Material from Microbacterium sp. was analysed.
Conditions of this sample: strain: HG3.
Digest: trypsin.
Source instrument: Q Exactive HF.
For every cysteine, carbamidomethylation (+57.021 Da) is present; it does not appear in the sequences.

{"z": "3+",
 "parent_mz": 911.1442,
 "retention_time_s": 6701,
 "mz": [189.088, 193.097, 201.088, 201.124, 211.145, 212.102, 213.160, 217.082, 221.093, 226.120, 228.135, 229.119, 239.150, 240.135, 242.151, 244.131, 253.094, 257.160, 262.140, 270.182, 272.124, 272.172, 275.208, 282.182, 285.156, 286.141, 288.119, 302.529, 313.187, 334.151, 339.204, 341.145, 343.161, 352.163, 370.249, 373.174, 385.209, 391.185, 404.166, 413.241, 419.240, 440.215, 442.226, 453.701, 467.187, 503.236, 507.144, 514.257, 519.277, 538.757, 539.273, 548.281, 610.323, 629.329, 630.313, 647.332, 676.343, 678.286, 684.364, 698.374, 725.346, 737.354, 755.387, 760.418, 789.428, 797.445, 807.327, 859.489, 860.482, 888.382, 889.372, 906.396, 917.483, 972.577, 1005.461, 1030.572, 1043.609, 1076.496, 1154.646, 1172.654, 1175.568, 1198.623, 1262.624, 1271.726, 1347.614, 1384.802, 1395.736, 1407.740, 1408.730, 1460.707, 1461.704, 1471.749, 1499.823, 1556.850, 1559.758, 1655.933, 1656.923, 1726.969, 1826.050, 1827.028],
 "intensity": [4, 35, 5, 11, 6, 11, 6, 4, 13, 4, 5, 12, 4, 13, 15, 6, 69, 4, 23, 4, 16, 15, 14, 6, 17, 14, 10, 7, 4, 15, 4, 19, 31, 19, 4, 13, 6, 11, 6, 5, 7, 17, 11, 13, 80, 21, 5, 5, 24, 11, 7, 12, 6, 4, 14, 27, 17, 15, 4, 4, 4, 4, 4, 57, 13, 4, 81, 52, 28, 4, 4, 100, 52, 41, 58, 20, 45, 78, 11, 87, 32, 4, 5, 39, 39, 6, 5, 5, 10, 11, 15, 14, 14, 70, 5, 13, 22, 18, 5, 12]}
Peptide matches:
  HDVDPNEVVAVGDLVEALVLQKEDK: 99%
Elemental formula: C119H195N31O42
Calculated monoisotopic mass: 2730.4076 Da
Error: +1.2 ppm
Cleavages seen: 21 of 24
Neutral mass: 2730.411 Da
Marked peaks: internal-EA = 201.088 | internal-EV-CO = 201.124 | internal-PN = 212.102 | internal-LV = 213.160 | internal-AVG = 228.135 | internal-EV = 229.119 | internal-LQ = 242.151 | y(2)-H2O = 244.131 | b(2) = 253.094 | internal-QK = 257.160 | y(2) = 262.140 | internal-VVA = 270.182 | internal-VGD = 272.124 | internal-GDL = 286.141 | b(3)-H2O = 334.151 | internal-PNE = 341.145 | internal-NEV = 343.161 | b(3) = 352.163 | y(3)-H2O = 373.174 | internal-VGDL = 385.209 | y(3) = 391.185 | b(7)^2+ = 404.166 | internal-LVEA = 413.241 | internal-PNEV = 440.215 | internal-NEVV = 442.226 | b(8)^2+ = 453.701 | b(4) = 467.187 | b(9)^2+ = 503.236 | y(4) = 519.277 | b(10)^2+ = 538.757 | internal-PNEVVA = 610.323 | y(5)-H2O = 629.329 | y(5)-NH3 = 630.313 | y(5) = 647.332 | b(6) = 678.286 | y(6) = 760.418 | b(7) = 807.327 | y(7) = 859.489 | b(8)-H2O = 888.382 | b(8)-NH3 = 889.372 | b(8) = 906.396 | y(8) = 972.577 | b(9) = 1005.461 | y(9) = 1043.609 | b(10) = 1076.496 | y(10)-H2O = 1154.646 | y(10) = 1172.654 | b(11) = 1175.568 | y(11) = 1271.726 | b(13) = 1347.614 | y(12) = 1384.802 | b(14) = 1460.707 | b(14) M+1 = 1461.704 | y(13) = 1499.823 | y(14) = 1556.850 | b(15) = 1559.758 | y(15) = 1655.933 | y(15) M+1 = 1656.923 | y(16) = 1726.969 | y(17) = 1826.050